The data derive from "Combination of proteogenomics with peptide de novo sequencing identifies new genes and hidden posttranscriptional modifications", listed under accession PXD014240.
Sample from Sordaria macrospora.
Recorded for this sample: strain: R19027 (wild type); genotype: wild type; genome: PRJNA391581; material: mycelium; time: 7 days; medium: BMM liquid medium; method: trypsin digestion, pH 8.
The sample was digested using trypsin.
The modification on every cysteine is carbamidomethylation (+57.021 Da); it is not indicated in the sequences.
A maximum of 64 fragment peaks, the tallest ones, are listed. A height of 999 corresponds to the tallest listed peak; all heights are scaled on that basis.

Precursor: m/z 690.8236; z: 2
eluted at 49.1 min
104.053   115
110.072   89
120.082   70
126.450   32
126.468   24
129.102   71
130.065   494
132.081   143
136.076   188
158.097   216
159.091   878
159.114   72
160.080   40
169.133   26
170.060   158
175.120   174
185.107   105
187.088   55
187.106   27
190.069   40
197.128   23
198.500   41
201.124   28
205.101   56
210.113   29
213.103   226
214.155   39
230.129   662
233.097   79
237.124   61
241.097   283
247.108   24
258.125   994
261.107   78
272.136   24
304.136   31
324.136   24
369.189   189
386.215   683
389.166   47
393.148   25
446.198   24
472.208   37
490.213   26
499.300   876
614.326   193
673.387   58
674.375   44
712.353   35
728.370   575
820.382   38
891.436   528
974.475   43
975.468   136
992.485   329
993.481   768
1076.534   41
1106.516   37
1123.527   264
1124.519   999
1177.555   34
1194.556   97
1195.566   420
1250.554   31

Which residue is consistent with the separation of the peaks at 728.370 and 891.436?
The step is 163.066; tyrosine (Y) has residue mass 163.063 and matches it.

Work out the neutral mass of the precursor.
1379.633 Da = 2 × (m/z − 1.00728).

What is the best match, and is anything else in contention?
WAMTYNDLPNR (99%)

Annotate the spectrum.
104.053: imm(M)
136.076: imm(Y)
159.091: imm(W)
175.120: y1
205.101: internal-MT-CO
230.129: a2
233.097: internal-MT
258.125: b2
272.136: y2-NH3
304.136: internal-AMT
369.189: y3-NH3
386.215: y3
389.166: b3
472.208: b4-H2O
490.213: b4
499.300: y4
614.326: y5
728.370: y6
891.436: y7
974.475: y8-H2O
992.485: y8
1123.527: y9
1194.556: y10

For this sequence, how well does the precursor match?
Compared with the calculated m/z (690.8219), the error amounts to +2.5 ppm.